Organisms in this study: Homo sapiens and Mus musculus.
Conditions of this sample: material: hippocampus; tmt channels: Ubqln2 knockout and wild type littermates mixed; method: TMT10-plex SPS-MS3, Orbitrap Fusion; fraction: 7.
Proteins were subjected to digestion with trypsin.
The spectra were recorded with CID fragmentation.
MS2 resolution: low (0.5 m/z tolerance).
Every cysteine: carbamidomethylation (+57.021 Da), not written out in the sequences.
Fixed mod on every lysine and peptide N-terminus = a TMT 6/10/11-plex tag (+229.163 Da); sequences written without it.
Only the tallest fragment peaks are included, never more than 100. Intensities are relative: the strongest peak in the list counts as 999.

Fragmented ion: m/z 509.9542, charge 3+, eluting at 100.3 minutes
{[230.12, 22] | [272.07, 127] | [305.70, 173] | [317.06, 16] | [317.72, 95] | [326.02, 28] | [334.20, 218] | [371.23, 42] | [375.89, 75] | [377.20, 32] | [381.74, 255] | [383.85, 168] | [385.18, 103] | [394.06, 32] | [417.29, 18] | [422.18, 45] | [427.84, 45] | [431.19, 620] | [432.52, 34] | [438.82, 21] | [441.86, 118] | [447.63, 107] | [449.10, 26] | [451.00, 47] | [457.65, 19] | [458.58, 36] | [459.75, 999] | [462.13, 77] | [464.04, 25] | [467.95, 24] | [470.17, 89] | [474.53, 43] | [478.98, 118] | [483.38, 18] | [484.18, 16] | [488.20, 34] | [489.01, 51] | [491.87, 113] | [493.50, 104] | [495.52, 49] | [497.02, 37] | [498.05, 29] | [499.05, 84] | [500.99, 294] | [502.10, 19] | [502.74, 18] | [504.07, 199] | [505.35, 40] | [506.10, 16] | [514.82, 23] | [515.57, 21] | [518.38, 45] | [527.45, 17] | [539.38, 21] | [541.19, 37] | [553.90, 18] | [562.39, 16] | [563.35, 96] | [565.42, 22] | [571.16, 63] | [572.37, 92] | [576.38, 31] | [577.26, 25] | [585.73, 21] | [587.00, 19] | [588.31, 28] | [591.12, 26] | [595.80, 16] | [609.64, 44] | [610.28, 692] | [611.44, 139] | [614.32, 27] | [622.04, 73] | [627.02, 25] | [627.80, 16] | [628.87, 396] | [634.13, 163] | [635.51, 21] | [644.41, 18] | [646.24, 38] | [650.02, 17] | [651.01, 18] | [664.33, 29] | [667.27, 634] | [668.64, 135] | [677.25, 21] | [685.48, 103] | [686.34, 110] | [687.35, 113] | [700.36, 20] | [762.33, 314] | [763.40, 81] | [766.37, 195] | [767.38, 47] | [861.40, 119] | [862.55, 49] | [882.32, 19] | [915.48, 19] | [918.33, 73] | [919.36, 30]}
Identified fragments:
  272.07 y2
  385.18 y3
  610.28 y5
  305.70 y5++
  667.27 y6
  334.20 y6++
  766.37 y7
  383.85 y7++
  447.63 y8++
  377.20 b1
  634.13 b4
  317.72 b4++
  762.33 b5
  861.40 b6
  431.19 b6++
  918.33 b7
  459.75 b7++
  572.37 b9++
  628.87 b10++
  563.35 b9-H2O++ or b3
  504.07 precursor-H2O+++
  611.44 y5 13C
  763.40 b5 13C
  767.38 y7 13C
  862.55 b6 13C
  919.36 b7 13C
Match: FDAAQVGPQIPR
Chance of being right: 99%
Mods: only the fixed ones
Calculated mass: 1526.8408 Da
Error: -0.0 ppm
Intensity explained: 63%
Bonds covered: 7 of 11
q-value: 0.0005
Order not shown by the fragments: D2-A4, P8-Q9, P11-R12